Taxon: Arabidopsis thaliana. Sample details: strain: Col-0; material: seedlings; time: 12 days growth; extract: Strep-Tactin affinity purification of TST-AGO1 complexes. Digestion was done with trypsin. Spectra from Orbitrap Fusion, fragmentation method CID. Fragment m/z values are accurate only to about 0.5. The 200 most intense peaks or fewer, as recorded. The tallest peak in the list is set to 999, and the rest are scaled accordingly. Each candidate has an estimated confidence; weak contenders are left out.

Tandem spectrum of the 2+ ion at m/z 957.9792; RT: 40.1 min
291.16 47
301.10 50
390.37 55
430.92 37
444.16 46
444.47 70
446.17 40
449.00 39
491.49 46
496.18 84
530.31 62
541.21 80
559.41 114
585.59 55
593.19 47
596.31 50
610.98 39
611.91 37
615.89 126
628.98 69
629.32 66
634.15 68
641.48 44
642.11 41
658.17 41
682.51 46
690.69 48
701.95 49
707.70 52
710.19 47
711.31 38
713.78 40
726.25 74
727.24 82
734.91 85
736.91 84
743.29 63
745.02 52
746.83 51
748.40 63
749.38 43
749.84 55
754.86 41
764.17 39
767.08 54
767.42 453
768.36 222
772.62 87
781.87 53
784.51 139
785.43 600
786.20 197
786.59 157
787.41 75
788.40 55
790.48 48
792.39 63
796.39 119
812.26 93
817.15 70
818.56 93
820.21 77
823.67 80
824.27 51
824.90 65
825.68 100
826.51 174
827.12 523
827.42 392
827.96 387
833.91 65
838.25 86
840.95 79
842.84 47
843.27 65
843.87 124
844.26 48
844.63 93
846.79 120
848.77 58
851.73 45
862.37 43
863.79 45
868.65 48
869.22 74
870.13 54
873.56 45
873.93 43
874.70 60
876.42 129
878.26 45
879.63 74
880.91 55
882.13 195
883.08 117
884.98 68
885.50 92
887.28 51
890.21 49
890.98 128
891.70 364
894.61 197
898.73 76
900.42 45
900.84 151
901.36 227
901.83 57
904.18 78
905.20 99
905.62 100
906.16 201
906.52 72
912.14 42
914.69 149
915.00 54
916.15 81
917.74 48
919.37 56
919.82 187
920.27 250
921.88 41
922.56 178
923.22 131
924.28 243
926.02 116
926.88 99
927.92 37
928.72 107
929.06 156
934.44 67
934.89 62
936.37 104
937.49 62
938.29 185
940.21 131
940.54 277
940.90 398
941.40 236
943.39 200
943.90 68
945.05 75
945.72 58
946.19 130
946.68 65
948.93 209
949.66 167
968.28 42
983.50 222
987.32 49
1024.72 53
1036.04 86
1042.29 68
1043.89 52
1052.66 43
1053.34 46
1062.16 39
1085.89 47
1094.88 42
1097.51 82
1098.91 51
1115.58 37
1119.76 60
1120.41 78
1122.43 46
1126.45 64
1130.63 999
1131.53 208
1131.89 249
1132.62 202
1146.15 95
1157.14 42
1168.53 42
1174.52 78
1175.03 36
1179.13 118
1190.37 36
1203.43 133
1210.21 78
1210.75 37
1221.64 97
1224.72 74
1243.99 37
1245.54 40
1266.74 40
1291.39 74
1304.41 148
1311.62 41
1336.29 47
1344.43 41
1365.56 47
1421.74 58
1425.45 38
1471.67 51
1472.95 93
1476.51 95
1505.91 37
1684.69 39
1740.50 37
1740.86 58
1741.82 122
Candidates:
1. FDFSHGKPVDPEDLRR | 0.99
Chemical formula: C85H127N25O26 | Monoisotopic mass: 1913.9384 Da | Matched intensity: 18% | Cleavages seen: 8 of 15 | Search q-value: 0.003
Peak annotations: [(444.16, "y3"), (559.41, "y4"), (785.43, "y6"), (900.42, "y7"), (1224.72, "y10"), (827.12, "y14(2+)"), (634.15, "b5"), (1130.63, "b10"), (1471.67, "b13"), (1740.86, "b15"), (767.42, "y6-18"), (948.93, "precursor-18(2+)"), (768.36, "y6-18+i"), (1131.53, "b10+i")]